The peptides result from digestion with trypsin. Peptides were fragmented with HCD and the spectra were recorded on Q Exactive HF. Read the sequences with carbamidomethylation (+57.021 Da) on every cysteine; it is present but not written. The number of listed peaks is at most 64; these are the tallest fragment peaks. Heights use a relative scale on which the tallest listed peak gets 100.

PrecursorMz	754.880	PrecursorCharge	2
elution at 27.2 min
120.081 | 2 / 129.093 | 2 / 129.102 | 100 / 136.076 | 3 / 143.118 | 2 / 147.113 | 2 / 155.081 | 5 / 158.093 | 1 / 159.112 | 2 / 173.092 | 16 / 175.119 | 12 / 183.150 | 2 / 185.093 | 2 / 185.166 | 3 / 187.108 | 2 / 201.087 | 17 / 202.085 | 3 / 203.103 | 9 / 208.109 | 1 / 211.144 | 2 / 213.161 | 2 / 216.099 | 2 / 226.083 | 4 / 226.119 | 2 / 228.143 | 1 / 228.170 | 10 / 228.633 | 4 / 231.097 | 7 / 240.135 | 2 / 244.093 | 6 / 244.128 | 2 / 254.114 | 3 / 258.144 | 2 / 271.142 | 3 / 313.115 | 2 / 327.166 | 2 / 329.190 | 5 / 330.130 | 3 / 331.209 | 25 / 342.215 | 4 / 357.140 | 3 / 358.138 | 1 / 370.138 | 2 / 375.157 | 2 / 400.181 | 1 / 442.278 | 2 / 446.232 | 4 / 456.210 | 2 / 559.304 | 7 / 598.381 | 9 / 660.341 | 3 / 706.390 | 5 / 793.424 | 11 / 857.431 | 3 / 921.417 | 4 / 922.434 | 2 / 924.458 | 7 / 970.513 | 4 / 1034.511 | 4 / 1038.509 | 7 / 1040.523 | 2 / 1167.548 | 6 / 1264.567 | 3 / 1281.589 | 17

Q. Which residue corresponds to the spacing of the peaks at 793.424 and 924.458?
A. The match is methionine (M): gap 131.034, residue mass 131.040.

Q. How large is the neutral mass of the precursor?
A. The m/z less the proton mass (1.00728), all multiplied by 2, is 1507.745 Da.

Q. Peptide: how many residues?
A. It contains 13 residues.

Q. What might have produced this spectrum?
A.
#1 VKNENMSFLDGVR, 0.99

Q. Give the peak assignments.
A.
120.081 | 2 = imm. F / 129.093 | 2 = ? / 129.102 | 100 = ? / 136.076 | 3 = ? / 143.118 | 2 = ? / 147.113 | 2 = ? / 155.081 | 5 = ? / 158.093 | 1 = y1-NH3 / 159.112 | 2 = ? / 173.092 | 16 = ? / 175.119 | 12 = y1 / 183.150 | 2 = ? / 185.093 | 2 = ? / 185.166 | 3 = ? / 187.108 | 2 = ? / 201.087 | 17 = ? / 202.085 | 3 = ? / 203.103 | 9 = ? / 208.109 | 1 = ? / 211.144 | 2 = b2-NH3 / 213.161 | 2 = ? / 216.099 | 2 = ? / 226.083 | 4 = ? / 226.119 | 2 = ? / 228.143 | 1 = ? / 228.170 | 10 = b2 / 228.633 | 4 = ? / 231.097 | 7 = ? / 240.135 | 2 = ? / 244.093 | 6 = ? / 244.128 | 2 = ? / 254.114 | 3 = ? / 258.144 | 2 = ? / 271.142 | 3 = ? / 313.115 | 2 = ? / 327.166 | 2 = ? / 329.190 | 5 = ? / 330.130 | 3 = ? / 331.209 | 25 = y3 / 342.215 | 4 = b3 / 357.140 | 3 = ? / 358.138 | 1 = int. NEN / 370.138 | 2 = ? / 375.157 | 2 = ? / 400.181 | 1 = ? / 442.278 | 2 = ? / 446.232 | 4 = y4 / 456.210 | 2 = ? / 559.304 | 7 = ? / 598.381 | 9 = ? / 660.341 | 3 = ? / 706.390 | 5 = y6 / 793.424 | 11 = y7 / 857.431 | 3 = ? / 921.417 | 4 = ? / 922.434 | 2 = ? / 924.458 | 7 = y8 / 970.513 | 4 = ? / 1034.511 | 4 = ? / 1038.509 | 7 = y9 / 1040.523 | 2 = ? / 1167.548 | 6 = y10 / 1264.567 | 3 = y11-NH3 / 1281.589 | 17 = y11

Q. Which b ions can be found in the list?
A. b2 and b3.